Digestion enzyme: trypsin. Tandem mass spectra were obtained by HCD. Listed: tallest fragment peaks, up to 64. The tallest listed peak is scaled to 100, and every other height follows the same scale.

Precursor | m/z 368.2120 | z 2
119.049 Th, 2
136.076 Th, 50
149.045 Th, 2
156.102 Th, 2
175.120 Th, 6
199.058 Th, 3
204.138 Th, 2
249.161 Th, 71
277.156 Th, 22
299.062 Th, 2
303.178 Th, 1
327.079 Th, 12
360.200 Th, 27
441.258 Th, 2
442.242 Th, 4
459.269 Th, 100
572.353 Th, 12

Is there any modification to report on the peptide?
No reportable modification.

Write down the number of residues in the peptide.
Residues: 6.

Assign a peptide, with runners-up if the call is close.
YLVGQR (strong, 95%)

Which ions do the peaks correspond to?
imm Y (136.076), y1 (175.120), a2 (249.161), b2 (277.156), y2 (303.178), y3 (360.200), y4-18 (441.258), y4-17 (442.242), y4 (459.269), y5 (572.353)

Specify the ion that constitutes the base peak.
m/z 459.269 is labelled y4, which refers to the last 4 residues (VGQR), charge 1+.

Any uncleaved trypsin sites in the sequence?
None.